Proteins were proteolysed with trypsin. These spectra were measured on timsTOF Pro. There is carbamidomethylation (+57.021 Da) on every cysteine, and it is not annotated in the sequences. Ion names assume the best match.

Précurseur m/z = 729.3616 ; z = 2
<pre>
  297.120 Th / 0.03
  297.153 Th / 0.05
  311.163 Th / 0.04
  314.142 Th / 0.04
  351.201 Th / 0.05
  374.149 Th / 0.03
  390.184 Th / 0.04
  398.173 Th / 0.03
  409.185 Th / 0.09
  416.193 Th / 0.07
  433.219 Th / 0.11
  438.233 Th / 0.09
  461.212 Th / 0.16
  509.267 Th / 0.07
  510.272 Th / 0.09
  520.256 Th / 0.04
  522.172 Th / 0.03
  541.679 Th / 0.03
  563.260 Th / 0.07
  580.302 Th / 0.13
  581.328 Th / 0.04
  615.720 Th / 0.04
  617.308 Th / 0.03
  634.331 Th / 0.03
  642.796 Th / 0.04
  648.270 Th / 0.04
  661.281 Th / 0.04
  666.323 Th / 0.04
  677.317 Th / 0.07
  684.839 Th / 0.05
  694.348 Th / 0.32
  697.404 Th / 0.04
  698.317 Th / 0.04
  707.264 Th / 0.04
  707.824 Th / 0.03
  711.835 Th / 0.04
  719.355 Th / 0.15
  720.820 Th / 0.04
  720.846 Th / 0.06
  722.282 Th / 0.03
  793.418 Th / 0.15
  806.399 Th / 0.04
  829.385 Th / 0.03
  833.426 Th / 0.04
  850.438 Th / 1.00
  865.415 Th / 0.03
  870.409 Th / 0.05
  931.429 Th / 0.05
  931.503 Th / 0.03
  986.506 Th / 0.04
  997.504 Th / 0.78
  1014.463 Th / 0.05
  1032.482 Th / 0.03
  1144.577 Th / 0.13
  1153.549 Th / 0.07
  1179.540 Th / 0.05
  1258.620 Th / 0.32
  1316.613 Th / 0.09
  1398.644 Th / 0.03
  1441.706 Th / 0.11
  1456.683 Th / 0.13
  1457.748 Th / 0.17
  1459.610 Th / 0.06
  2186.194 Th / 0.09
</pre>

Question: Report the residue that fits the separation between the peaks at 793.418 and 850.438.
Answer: The observed gap, 57.020, agrees with the residue mass of glycine (G), 57.021.

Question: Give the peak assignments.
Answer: 351.201 -> y(3) +GFK; 438.233 -> y(4) +S; 509.267 -> y(5) +A; 580.302 -> y(6) +A; 694.348 -> y(7) +N; 793.418 -> y(8) +V; 850.438 -> y(9) +G; 997.504 -> y(10) +F; 1144.577 -> y(11) +F; 1258.620 -> y(12) +N; 314.142 -> b(3) +AQN; 461.212 -> b(4) +F; 677.317 -> y(7)-NH3; 684.839 -> y(13)-H2O++; 297.120 -> b(3)-NH3; 648.270 -> b(6)-NH3; 931.429 -> b(9)-H2O; 433.219 -> a(4); 720.846 -> parent-NH3++; 409.185 -> int. NFF

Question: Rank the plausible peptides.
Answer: AQNFFGVNAASGFK
Estimated confidence: high, 99%

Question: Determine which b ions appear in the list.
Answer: b3 and b4.

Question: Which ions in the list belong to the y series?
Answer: y3, y4, y5, y6, y7, y8, y9, y10, y11 and y12.